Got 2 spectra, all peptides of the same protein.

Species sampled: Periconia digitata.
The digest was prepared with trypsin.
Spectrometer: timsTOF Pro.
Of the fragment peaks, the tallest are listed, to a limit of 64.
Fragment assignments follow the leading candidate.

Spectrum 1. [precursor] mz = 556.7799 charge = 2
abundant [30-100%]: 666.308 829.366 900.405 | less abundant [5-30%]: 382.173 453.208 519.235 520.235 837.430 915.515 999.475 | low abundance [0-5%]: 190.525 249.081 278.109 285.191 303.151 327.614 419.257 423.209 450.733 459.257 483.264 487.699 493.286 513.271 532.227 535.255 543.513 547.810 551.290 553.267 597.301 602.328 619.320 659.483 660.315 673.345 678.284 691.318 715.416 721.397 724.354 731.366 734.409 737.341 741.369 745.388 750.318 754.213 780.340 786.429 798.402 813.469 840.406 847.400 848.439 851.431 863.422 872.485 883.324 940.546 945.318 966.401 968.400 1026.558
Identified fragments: 519.235 (y5) | 666.308 (y6 +F) | 829.366 (y7 +Y) | 900.405 (y8 +A) | 999.475 (y9 +V) | 851.431 (b8) | 382.173 (int(AYF)) | 453.208 (int(AYFA))
Best match: LVAYFAADDK (confident, 99%)

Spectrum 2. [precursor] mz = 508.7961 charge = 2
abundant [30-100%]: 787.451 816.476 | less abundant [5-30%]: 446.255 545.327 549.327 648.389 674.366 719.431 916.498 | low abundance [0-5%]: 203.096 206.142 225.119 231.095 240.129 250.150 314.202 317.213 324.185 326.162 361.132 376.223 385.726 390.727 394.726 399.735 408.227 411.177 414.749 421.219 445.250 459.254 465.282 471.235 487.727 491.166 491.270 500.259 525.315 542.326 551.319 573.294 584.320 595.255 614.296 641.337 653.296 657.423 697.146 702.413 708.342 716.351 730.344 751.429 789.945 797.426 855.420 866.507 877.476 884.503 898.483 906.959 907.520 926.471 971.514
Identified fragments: 549.327 (y5) | 648.389 (y6 +V) | 719.431 (y7 +A) | 816.476 (y8 +P) | 465.282 (y9^2+ +L) | 702.413 (y7-NH3) | 399.735 (y8-H2O^2+) | 751.429 (b8-H2O)
Best match: SLPAVSTLTK (confident, 98%)

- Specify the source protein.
  Protein disulfide-isomerase (PDIGIT_LOCUS11602, A0A9W4UND8).

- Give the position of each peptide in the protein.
  SLPAVSTLTK (123-132), LVAYFAADDK (146-155).

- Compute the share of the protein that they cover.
  Coverage: 20 of 535 residues, 4%.